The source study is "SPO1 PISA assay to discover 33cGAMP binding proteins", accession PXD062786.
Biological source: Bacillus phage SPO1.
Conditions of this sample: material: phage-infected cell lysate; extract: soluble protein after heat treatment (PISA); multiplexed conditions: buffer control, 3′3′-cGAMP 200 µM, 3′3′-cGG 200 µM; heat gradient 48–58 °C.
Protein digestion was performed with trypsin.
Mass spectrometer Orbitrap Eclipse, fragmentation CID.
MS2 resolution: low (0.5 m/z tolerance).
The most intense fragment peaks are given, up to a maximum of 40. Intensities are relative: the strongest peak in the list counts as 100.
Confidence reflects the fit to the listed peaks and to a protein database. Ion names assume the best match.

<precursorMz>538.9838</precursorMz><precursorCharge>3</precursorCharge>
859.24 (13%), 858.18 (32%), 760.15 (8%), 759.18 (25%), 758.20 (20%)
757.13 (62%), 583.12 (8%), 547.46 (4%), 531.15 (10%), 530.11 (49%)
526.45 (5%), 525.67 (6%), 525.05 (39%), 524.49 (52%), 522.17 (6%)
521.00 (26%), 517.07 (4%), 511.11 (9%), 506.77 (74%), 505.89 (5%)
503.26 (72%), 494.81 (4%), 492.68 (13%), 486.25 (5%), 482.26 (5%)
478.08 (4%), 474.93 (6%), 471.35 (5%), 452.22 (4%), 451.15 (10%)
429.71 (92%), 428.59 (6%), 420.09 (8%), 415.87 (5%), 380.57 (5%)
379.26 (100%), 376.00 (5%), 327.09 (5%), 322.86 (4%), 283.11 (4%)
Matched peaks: y6 at 757.13 | y6++ at 379.26 | y7++ +V at 428.59 | y8++ +D at 486.25 | b4 at 759.18 | b5 +V at 858.18 | b5++ at 429.71 | a2 at 503.26 | y6 isotope at 758.20 | b4 isotope at 760.15 | b5 isotope at 859.24
Interpretation: (tmtpro)-LIIDVPEENLR (90%)
Modifications: a TMTpro tag on the N-terminus
Mass error: -1.1 ppm
Intensity explained: 53%
Order not shown by the fragments: L1-I3, P6-R11